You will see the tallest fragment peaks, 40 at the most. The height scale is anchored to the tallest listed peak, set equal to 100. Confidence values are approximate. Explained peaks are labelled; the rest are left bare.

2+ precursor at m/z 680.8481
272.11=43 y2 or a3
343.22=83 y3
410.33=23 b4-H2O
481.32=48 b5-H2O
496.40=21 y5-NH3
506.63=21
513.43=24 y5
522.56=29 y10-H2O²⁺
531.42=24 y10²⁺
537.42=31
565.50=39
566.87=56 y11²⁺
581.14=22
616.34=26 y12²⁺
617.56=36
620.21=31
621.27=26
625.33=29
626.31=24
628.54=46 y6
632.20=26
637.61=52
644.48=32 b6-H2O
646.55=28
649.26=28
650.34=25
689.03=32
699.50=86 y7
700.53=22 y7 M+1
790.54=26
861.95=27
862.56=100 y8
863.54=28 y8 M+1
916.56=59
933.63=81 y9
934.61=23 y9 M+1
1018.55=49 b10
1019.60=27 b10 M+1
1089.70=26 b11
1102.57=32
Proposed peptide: EVAQAYADAVAPR, very strong, 99%
Elemental formula: C59H93N17O20 | Precursor error: +2.5 ppm | Explained intensity: 60% | Observed mass: 1359.682 Da

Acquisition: Species listed for the study: Triticum aestivum and [Pennisetum] glaucum subsp. monodii. Comparative physiological and proteomic study of drought stress responses in drought-tolerant and susceptible genotypes of pearl millet (843-22B, ICTP8203) and wheat (White Fife, TRI 5630). Roots, leaves and seeds were collected from well-watered control and drought-stressed plants with four biological replicates per condition to define stay-green and senescence proteome signatures. SDS/phenol protein extraction, SDS-PAGE pre-fractionation, in-gel trypsin digestion; 1 µg peptides on EASY-Spray C18 50 cm column, 90 min gradient, nESI-MS/MS on LTQ Orbitrap Elite, top-20 CID data-dependent acquisition; NSAF label-free quantification. Sample conditions: extract: total protein, SDS-PAGE pre-fractionated, in-gel tryptic digest. Protease for the digest: trypsin. Fragmentation by CID; spectra measured on LTQ Orbitrap Elite. Expect fragment mass errors of up to 0.5 m/z.